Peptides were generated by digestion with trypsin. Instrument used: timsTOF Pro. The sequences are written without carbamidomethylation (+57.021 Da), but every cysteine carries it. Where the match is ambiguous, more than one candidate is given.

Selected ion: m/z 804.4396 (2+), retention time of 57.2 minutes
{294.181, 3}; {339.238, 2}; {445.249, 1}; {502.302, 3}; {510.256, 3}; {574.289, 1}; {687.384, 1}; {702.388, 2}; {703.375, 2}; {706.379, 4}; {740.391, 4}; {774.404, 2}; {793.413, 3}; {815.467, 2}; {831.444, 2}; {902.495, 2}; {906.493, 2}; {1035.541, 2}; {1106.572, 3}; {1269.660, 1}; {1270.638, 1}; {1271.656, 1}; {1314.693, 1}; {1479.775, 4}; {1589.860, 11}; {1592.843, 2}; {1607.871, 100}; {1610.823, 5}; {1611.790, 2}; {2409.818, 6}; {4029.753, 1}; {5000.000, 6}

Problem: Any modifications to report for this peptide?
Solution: Nope.

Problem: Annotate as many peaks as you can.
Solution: 294.181 = y2; 339.238 = b3; 502.302 = b4; 510.256 = y4; 574.289 = int. PIYAE; 702.388 = b6; 706.379 = y6; 740.391 = y13^2; 793.413 = y7; 815.467 = b7; 902.495 = b8; 906.493 = y8; 1035.541 = y9; 1106.572 = y10; 1314.693 = b12; 1479.775 = y13; 1607.871 = precursor

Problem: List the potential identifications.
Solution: KPIYAELSPVTDFK
Est. probability: 99%

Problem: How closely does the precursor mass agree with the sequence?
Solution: The theoretical value, m/z 804.4376, yields a relative error of +2.5 ppm.